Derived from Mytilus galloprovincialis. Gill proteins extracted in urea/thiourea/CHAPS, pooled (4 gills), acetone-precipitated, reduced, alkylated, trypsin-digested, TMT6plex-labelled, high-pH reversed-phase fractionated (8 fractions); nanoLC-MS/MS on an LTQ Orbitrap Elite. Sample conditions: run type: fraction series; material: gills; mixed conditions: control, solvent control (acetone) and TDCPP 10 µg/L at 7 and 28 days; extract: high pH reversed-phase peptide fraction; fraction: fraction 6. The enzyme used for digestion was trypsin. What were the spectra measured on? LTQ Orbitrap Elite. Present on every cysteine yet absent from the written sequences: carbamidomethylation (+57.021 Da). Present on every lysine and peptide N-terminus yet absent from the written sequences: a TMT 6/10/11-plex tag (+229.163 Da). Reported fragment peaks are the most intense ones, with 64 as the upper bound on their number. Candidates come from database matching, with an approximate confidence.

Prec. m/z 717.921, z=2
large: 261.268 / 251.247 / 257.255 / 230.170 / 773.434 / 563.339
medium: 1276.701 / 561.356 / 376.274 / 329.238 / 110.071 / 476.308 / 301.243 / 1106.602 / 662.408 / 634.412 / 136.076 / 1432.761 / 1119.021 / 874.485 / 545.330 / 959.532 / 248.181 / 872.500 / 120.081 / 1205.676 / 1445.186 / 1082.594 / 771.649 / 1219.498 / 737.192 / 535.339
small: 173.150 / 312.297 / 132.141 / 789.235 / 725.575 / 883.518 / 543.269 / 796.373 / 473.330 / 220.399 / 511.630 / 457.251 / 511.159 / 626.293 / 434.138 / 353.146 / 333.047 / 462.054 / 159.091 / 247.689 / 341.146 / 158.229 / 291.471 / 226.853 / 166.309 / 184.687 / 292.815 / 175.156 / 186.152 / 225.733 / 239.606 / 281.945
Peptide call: VFSVPDGQK
Estimated confidence: 0.99
Chemical formula: C60[13C]8H109N13[15N]2O18
Monoisotopic mass: 1433.8284 Da
Share of listed intensity explained: 38%
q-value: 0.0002
Precursor neutral mass: 1433.827 Da
Interpreted peaks:
intact tag: 230.170
y5: 773.434
b3: 563.339
y3: 561.356
y1: 376.274
b1: 329.238
b2: 476.308
a1: 301.243
y8: 1106.602
b4: 662.408
a4: 634.412
b6: 874.485
b3-18: 545.330
y7: 959.532
y6: 872.500
F immonium: 120.081
a3: 535.339